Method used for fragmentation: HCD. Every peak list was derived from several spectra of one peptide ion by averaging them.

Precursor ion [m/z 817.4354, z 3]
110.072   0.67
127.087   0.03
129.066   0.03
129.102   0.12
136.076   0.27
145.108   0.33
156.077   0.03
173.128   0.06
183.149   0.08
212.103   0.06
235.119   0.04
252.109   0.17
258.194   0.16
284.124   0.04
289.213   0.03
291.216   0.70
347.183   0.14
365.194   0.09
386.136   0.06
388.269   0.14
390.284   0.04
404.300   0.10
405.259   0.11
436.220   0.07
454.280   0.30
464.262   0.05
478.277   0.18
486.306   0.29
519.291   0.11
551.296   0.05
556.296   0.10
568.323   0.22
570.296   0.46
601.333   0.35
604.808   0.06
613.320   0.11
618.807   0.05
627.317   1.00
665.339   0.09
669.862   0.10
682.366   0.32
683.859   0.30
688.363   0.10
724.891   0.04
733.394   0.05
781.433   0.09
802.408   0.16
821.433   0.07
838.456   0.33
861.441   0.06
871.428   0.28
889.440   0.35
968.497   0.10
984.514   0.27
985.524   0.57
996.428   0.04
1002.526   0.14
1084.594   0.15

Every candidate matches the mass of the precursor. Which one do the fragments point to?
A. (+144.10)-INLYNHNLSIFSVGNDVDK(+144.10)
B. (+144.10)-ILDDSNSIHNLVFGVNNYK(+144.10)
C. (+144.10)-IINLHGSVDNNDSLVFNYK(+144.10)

(+144.10)-ILDDSNSIHNLVFGVNNYK(+144.10), candidate B.

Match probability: 99%
Peak identities: b(10)^2 (627.317); y(1) (291.216); H immonium (110.072); y(7) (985.524); b(9)^2 (570.296); b(7) (889.440); b(4) (601.333); tag ion (145.108); y(6) (838.456); y(4) (682.366); b(11)^2 (683.859); y(2) (454.280); b(3) (486.306); b(7)-18 (871.428); Y immonium (136.076); b(8)-18 (984.514); y(3) (568.323); internal IHNL (478.277); internal HN (252.109); b(1) (258.194); b(6) (802.408); y(8) (1084.594); b(8) (1002.526); b(5) (688.363); y(7)-17 (968.497); y(5) (781.433); internal IHN (365.194); y(4)-17 (665.339); y(6)-17 (821.433); a(7) (861.441); b(12)^2 (733.394); internal HNLV (464.262); b(10)-17^2 (618.807); y(3)-17 (551.296); y(11)^2 (724.891)